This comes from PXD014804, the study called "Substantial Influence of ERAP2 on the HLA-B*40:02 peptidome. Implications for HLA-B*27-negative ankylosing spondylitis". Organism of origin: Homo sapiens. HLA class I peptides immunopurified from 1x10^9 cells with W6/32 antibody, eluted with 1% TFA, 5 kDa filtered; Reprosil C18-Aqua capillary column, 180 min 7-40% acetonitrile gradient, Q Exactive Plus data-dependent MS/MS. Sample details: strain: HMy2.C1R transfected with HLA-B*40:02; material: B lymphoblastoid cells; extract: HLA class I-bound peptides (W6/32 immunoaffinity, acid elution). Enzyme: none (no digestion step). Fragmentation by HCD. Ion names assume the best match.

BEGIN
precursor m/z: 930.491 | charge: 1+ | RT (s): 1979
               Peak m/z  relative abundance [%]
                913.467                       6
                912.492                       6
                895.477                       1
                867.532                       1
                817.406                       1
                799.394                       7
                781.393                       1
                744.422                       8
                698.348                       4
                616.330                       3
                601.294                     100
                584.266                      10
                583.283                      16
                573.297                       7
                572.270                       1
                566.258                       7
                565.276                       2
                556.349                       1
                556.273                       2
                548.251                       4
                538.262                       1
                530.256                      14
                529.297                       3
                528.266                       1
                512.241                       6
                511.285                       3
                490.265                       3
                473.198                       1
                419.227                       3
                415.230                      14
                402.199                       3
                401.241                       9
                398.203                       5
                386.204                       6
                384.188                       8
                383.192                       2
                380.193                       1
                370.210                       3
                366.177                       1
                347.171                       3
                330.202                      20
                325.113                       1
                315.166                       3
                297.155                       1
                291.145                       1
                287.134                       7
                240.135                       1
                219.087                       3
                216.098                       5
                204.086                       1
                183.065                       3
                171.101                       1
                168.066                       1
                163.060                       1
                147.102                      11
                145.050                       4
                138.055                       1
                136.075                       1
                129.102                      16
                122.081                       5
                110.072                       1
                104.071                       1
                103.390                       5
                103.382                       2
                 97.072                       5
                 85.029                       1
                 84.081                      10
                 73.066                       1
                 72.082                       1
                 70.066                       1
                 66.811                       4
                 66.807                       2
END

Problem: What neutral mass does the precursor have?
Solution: 929.484 Da, obtained as 1 × (m/z − 1.00728).

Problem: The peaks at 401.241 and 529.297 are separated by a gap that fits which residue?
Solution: The gap is 128.056, which matches glutamine (Q), residue mass 128.059.

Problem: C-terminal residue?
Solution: Leucine or isoleucine, i.e. L/I.

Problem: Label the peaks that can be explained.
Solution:
m/z 330.20: y(3) +PTL
m/z 401.24: y(4) +A
m/z 529.30: y(5) +Q
m/z 616.33: y(6) +S
m/z 744.42: y(7) +K
m/z 315.17: b(3) +GEK
m/z 402.20: b(4) +S
m/z 530.26: b(5) +Q
m/z 601.29: b(6) +A
m/z 698.35: b(7) +P
m/z 799.39: b(8) +T
m/z 511.29: y(5)-18
m/z 384.19: b(4)-18
m/z 583.28: b(6)-18
m/z 584.27: b(6)-17
m/z 573.30: a(6)
m/z 913.47: precursor-17
m/z 216.10: int. SQ
m/z 287.13: int. SQA
m/z 297.16: int. QAP
m/z 398.20: int. QAPT
m/z 415.23: int. KSQA
m/z 70.07: immonium P
m/z 84.08: immonium K-17

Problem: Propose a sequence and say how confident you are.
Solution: GEKSQAPTL
How sure: 99%
Not ruled out: none

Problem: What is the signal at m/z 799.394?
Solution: The ion b(8) accounts for m/z 799.394: the first 8 residues (GEKSQAPT), charge 1+.